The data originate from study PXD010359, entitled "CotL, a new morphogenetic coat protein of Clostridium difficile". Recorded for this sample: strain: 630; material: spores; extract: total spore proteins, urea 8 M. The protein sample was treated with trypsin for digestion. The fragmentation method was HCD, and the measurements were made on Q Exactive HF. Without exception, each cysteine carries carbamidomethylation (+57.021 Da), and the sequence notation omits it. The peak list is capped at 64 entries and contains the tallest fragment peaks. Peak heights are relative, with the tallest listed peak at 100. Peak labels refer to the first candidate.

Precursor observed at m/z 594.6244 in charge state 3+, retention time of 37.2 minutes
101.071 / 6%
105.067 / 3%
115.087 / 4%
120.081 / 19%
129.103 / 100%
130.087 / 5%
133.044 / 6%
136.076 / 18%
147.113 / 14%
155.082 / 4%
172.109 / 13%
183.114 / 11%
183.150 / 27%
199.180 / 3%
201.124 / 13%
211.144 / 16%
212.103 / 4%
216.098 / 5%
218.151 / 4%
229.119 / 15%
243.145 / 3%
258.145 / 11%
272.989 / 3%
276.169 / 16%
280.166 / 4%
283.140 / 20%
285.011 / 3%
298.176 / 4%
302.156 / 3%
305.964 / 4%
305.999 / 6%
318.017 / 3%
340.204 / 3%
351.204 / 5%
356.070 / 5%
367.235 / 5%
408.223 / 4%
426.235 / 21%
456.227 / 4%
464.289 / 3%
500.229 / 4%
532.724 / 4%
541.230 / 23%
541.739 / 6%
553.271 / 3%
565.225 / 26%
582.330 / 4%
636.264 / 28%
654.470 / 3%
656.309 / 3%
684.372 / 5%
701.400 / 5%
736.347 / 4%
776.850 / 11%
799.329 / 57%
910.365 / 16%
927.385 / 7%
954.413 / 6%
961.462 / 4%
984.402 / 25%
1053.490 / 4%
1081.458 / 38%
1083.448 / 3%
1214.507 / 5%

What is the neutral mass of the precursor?
Multiplying (m/z − 1.00728) by 3 gives a neutral mass of 1780.851 Da.

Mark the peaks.
147.11: y1
565.23: y4
636.26: y5
799.33: y6
927.39: y7
984.40: y8
1081.46: y9
541.23: y9^2
276.17: b2
701.40: b6
351.20: b6^2
129.10: y1-18
130.09: y1-17
258.15: y2-18
910.37: y7-17
532.72: y9-17^2
684.37: b6-17
155.08: PG internal
183.11: LS-18 internal
183.15: PL-28 internal
201.12: LS internal
211.14: PL internal
216.10: SQ internal
280.17: PLS-18 internal
283.14: QPG internal
298.18: PLS internal
426.24: PLSQ internal
101.07: Q immonium
120.08: F immonium
133.04: C(cam) immonium
136.08: Y immonium

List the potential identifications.
* FKPLSQPGQYACEEK 99%

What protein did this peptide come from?
Phosphate propanoyltransferase (CD630_26830, Q183B8), residues 32 to 46.

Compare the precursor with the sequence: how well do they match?
m/z (calc) = 594.6224; error = +3.3 ppm.